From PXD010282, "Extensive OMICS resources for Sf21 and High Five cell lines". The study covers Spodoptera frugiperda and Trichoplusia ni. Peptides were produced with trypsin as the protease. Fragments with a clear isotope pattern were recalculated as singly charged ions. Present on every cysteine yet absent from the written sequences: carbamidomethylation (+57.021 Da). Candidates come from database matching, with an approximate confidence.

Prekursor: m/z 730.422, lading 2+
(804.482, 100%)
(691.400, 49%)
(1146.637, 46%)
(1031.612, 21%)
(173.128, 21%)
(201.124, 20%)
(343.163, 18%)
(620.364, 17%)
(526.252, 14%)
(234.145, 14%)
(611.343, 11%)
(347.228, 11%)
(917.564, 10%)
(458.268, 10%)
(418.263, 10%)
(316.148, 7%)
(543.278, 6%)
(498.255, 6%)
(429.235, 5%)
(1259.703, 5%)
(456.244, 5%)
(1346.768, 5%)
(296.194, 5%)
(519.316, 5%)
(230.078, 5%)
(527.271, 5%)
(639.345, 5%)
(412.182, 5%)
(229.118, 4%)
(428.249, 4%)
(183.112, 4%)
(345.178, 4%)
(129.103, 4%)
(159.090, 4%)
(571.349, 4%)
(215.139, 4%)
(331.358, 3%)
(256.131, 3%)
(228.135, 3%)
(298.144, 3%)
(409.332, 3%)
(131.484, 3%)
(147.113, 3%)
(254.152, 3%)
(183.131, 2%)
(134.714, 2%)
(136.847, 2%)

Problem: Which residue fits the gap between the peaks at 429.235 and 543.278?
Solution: The spacing comes out at 114.043. That corresponds to asparagine (N), residue mass 114.043.

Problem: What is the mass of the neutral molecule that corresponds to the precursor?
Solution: Computed: 1458.829 Da. Method: (m/z − 1.00728) × 2.

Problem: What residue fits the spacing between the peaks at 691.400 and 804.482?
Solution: Gap of 113.082 observed, consistent with residue mass 113.084 for leucine or isoleucine (L/I).

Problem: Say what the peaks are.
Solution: 129.103 (y1-H2O); 147.113 (y1); 173.128 (a2); 183.112 (b2-H2O); 201.124 (b2); 228.135 (internal-NI); 229.118 (internal-ID); 230.078 (internal-DN); 234.145 (y2); 296.194 (b3-H2O); 316.148 (internal-SID); 343.163 (internal-IDN); 345.178 (internal-ATTA); 347.228 (y3); 418.263 (y4); 429.235 (b4); 456.244 (internal-IDNI); 519.316 (y5); 526.252 (b5-NH3); 543.278 (b5); 620.364 (y6); 639.345 (b6-NH3); 691.400 (y7); 804.482 (y8); 917.564 (y9); 1031.612 (y10); 1146.637 (y11); 1346.768 (y13)

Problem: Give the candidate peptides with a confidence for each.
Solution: LSIDNILATTAISK
Conf.: confident, 99%

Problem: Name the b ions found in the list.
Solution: b2, b4 and b5.